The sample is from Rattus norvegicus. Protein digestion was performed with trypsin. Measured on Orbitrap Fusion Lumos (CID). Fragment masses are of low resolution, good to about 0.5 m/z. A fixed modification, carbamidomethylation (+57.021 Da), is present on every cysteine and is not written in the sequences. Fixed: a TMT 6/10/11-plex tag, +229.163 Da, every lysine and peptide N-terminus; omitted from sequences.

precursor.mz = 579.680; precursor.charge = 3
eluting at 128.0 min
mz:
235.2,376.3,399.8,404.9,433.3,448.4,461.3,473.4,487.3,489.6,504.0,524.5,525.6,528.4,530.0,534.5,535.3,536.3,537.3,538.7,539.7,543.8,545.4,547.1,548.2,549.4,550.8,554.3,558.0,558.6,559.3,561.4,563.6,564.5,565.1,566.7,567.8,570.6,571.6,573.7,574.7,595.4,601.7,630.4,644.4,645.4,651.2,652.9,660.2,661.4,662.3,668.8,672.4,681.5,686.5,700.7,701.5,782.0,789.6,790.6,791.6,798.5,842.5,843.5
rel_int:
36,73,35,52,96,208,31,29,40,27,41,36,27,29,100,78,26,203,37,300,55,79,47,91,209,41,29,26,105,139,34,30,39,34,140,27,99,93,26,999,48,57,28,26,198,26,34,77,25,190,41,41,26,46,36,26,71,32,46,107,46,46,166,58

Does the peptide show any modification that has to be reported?
Negative.

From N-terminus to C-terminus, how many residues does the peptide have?
Peptide length = 12 residues.

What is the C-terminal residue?
Lysine [K].

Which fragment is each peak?
376.3 → y1
433.3 → y2
548.2 → y3
661.4 → y4
798.5 → y5
448.4 → y6++
545.4 → b3
842.5 → b6
538.7 → b8++
530.0 → b8-H2O++
644.4 → b4 or y4-NH3
573.7 → precursor-H2O+++
549.4 → y3 isotope
662.3 → y4 isotope
843.5 → b6 isotope

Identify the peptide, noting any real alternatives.
ITTVPTPHLDGK
Estimated confidence: 0.99

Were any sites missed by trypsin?
Missed sites: 0.

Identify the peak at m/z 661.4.
The peak at m/z 661.4 belongs to y4, i.e. the last 4 residues (LDGK), charge 1+.